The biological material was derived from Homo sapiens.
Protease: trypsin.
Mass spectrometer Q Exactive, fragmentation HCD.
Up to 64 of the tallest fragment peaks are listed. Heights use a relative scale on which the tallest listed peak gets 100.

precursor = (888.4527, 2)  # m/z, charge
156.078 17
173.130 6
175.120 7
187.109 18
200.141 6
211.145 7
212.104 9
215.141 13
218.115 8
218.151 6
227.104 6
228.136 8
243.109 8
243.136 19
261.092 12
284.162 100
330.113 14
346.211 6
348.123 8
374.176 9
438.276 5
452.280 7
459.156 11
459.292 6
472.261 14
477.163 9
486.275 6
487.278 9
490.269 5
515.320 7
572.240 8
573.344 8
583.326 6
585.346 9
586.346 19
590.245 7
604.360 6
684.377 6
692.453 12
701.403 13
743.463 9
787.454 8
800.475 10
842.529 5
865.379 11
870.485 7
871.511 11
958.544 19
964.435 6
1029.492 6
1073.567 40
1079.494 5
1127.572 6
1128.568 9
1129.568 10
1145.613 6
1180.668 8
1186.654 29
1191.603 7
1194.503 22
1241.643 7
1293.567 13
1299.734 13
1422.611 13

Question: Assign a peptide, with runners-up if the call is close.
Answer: ESMELLDSAVQNLQAK
Certainty: confident

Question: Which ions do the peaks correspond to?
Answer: 218.151 (y2); 346.211 (y3); 459.292 (y4); 573.344 (y5); 701.403 (y6); 800.475 (y7); 871.511 (y8); 958.544 (y9); 1073.567 (y10); 1186.654 (y11); 1299.734 (y12); 348.123 (b3); 477.163 (b4); 590.245 (b5); 200.141 (y2-H2O); 684.377 (y6-NH3); 330.113 (b3-H2O); 459.156 (b4-H2O); 572.240 (b5-H2O); 374.176 (internal MEL)

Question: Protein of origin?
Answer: Cytochrome P450 1B1 (CYP1B1, Q16678), residues 524 to 539.

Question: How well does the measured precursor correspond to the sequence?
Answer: That is an error of +7.7 ppm, since the calculated m/z is 888.4458.